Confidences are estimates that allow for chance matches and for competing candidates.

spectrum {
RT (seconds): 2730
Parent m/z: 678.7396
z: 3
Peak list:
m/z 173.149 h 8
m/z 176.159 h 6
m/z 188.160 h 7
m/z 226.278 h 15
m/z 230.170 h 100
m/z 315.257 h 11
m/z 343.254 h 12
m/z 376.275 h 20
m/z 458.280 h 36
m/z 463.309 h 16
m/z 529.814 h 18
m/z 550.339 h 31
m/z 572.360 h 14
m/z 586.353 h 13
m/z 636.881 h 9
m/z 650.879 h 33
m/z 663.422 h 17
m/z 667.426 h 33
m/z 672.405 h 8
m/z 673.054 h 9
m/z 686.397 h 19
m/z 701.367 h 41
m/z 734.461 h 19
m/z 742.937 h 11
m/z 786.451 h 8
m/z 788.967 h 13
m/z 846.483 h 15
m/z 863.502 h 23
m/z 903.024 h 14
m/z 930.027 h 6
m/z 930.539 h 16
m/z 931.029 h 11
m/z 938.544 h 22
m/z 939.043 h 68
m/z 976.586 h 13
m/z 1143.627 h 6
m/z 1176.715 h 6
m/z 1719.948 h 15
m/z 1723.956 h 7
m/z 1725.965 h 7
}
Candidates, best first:
1. (tmt)-LDQDK(tmt)IEALSSK(tmt), probability 0.99
Theoretical neutral mass: 2033.1977 Da
Precursor mass error: -0.4 ppm
Explained intensity: 66%
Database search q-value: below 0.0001
Protein match: TNF receptor-associated factor 2 (TRAF2, Q12933)
What each peak is: y1 at 376.28 | y2 at 463.31 | y3 at 550.34 | y4 at 663.42 | y5 at 734.46 | y6 at 863.50 | y7 at 976.59 | y8++ at 667.43 | y10++ at 788.97 | y11++ at 846.48 | b1 at 343.25 | b2 at 458.28 | b4 at 701.37 | b5++ at 529.81 | b6++ at 586.35 | b7++ at 650.88 | b8++ at 686.40 | b9++ at 742.94 | b10++ at 786.45 | a1 at 315.26 | whole tag at 230.17

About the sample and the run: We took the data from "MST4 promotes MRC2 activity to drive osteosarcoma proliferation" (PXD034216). Material from Homo sapiens was analysed. Recorded for this sample: strain: SaOS-2; material: osteosarcoma cells; tmt mix: MST4 overexpression and empty vector control, three replicates each. Peptides were produced with trypsin as the protease. MS/MS on Orbitrap Fusion, fragmentation by HCD.